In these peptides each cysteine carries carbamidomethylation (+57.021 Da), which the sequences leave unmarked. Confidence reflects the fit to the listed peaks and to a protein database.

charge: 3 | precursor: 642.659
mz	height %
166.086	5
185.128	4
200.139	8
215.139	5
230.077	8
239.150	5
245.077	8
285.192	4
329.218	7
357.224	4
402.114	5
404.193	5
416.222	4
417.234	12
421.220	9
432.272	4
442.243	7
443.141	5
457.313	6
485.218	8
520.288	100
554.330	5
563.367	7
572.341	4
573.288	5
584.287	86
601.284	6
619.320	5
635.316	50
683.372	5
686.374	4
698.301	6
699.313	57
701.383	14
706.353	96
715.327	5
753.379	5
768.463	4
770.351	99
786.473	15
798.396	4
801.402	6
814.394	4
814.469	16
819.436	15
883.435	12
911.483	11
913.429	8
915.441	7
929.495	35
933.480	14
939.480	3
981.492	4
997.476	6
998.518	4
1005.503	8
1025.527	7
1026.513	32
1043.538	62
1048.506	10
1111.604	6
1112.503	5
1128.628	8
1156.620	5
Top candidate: KTVKDEIDNIADVRM(+15.99)Y
Match probability: 99%
Mods: oxidation on M15 | Chemical formula: C82H136N22O29S | Calculated mass: 1924.9564 Da | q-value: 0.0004 | Source protein: Probable mitochondrial import inner membrane translocase subunit tin-44 (tin-44, O02161) | Taxon: Caenorhabditis elegans | Neutral mass: 1924.955 Da | Specificity: one end was not made by the enzyme | Residues whose order the peaks leave open: K1-V3, R14-Y16
Peak identities: 520.288 (y4-CH4SO) | 770.351 (y6) | 706.353 (y6-CH4SO) | 584.287 (y4) | 1043.538 (b9) | 699.313 (y5) | 635.316 (y5-CH4SO) | 929.495 (b8) | 1026.513 (b9-NH3) | 814.469 (b7) | 786.473 (a7) | 819.436 (y7-CH4SO) | 933.480 (y8-CH4SO) | 701.383 (b6) | 883.435 (y7) | 911.483 (b8-H2O) | 1048.506 (y9-CH4SO) | 421.220 (y3-CH4SO) | 230.077 (int(DN)) | 485.218 (y3) | 1128.628 (a10) | 245.077 (int(DE)) | 329.218 (b3) | 442.243 (int(ADVR)) | 1025.527 (b9-H2O) | 997.476 (y8) | 457.313 (b4) | 1112.503 (y9) | 1156.620 (b10) | 554.330 (b5-H2O) | 683.372 (b6-H2O) | 572.341 (b5) | 185.128 (int(IA))

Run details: The material is from Caenorhabditis elegans. The sample: strain: syp-4::ha(ie29); gfp::cosa-1(meIs8); genotype: HA-tagged SYP-4, GFP-tagged COSA-1; material: meiotic nuclei from germline; time: young adult (48 hours after L1); medium: peptone-enriched nematode growth medium with E. coli OP50; treatment: bait: anti-HA antibody (SYP-4::HA); extract: anti-HA immunoprecipitation, in-gel digestion. Enzyme: chymotrypsin.